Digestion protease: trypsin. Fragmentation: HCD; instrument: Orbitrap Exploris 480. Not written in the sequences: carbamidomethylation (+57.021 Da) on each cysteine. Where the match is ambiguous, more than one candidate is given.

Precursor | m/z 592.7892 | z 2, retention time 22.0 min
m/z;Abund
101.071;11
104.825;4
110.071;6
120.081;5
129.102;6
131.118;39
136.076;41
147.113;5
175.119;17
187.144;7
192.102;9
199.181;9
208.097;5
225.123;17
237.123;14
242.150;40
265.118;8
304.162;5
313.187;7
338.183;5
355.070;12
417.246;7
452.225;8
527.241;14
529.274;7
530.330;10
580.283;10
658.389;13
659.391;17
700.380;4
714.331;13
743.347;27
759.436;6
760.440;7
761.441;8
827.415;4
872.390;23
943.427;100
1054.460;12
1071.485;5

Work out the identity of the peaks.
175.119 y1+ +R | 338.183 y2+ +Y | 452.225 y3+ +N | 580.283 y4+ +Q | 743.347 y5+ +Y | 872.390 y6+ +E | 943.427 y7+ +A | 1071.485 y8+ +Q | 242.150 b2+ +LQ | 313.187 b3+ +A | 1054.460 y8-NH3+ | 527.241 y8-H2O++ | 225.123 b2-NH3+ | 101.071 Q immonium | 136.076 Y immonium

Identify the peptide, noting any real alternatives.
LQAEYQNYR 0.99

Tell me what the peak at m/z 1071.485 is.
That peak, m/z 1071.485, is y8+: the last 8 residues (QAEYQNYR), charge 1+.

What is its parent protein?
Protein GrpE (grpE, A0A2A2UJ93, Streptomyces albidoflavus), residues 70 to 78; it is shared, with other genes numbering 1.

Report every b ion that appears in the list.
b2 and b3.